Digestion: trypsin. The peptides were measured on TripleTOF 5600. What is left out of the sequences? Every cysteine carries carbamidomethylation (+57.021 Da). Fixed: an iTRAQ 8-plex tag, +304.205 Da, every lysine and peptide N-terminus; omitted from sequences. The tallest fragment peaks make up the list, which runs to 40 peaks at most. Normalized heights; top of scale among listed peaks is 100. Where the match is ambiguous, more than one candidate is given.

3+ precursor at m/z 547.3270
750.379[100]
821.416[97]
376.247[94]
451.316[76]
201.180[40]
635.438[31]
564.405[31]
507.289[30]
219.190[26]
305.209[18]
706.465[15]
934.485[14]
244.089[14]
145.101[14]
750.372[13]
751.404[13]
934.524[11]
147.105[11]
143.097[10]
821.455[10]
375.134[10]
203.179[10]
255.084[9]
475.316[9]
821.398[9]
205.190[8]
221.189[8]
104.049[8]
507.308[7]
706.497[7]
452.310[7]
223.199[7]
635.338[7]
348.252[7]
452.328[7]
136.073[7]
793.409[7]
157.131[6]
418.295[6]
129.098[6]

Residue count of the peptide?
Residue count: 10.

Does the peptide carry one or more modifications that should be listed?
Nope.

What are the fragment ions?
- 451.316: y1
- 564.405: y2
- 635.438: y3
- 706.465: y4
- 376.247: b1
- 507.289: b2
- 635.338: b3
- 750.379: b4
- 821.416: b5
- 934.485: b6
- 348.252: a1
- 793.409: a5
- 244.089: int QD
- 375.134: int MQD
- 305.209: whole tag

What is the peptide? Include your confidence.
AMQDALAALK
Conf.: confident, 99%

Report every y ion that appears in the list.
y1, y2, y3 and y4.

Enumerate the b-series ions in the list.
b1, b2, b3, b4, b5 and b6.

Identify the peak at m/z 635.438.
It is y3 at m/z 635.438: the last 3 residues (ALK), charge 1+.

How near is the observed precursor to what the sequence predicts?
Calculated m/z 547.3269 implies an error of +0.2 ppm.